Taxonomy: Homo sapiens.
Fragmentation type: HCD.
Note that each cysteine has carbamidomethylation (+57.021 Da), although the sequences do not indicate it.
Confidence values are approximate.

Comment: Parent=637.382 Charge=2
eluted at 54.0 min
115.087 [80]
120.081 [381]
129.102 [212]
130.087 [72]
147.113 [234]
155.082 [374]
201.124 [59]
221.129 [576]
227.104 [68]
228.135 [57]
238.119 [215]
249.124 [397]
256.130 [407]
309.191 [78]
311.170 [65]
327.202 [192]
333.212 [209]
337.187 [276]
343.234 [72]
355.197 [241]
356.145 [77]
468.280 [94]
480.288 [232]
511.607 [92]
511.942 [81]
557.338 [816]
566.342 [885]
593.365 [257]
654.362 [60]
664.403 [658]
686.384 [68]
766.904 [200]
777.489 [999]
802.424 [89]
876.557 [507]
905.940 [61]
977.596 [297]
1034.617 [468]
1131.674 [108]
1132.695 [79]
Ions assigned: 147.11 -> y1, 333.21 -> y3, 480.29 -> y4, 593.37 -> y5, 664.40 -> y6, 777.49 -> y7, 876.56 -> y8, 977.60 -> y9, 1034.62 -> y10, 1131.67 -> y11, 566.34 -> y11++, 129.10 -> y1-H2O, 130.09 -> y1-NH3, 557.34 -> y11-H2O++, 115.09 -> a2, 155.08 -> PG internal, 201.12 -> TV internal, 238.12 -> PGT-H2O internal, 256.13 -> PGT internal, 355.20 -> PGTV internal, 468.28 -> PGTVI internal, 120.08 -> Imm-F
ID: AAPGTVIALFSVK 99%
Modifications: none | Formula: C60H100N14O16 | Matched intensity: 75% | Bonds covered: 10 of 12 | Species: Homo sapiens | Neutral mass: 1272.749 Da | Order taken from the database: S11-V12